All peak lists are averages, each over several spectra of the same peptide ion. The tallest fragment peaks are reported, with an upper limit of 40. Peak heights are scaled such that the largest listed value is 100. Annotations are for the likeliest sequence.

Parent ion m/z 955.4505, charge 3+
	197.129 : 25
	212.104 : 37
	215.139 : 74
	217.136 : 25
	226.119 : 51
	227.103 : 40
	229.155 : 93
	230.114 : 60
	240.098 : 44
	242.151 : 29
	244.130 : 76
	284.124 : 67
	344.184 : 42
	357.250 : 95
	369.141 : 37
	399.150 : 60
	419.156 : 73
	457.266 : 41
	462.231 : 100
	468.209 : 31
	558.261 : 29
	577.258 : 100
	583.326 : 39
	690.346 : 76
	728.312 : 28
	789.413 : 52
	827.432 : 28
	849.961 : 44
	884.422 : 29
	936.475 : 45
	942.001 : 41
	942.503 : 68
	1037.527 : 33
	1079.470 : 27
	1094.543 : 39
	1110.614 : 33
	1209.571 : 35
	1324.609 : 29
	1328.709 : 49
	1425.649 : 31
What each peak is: 462.231 (y4); 577.258 (y5); 690.346 (y6); 789.413 (y7); 936.475 (y8); 1037.527 (y9); 1094.543 (y10); 1209.571 (y11); 1324.609 (y12); 1425.649 (y13); 558.261 (PLMTD internal)
Top hit: IYEVYMGEIPLMTDN(deam)GTFVIN(deam)GTER, fairly high
Modified residues: deamidation on N15 and deamidation on N21
Explained intensity: 29%
Residues whose order the peaks leave open: I1-M12, G22-R25

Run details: Sample organism: Escherichia coli. Dissociation method: HCD.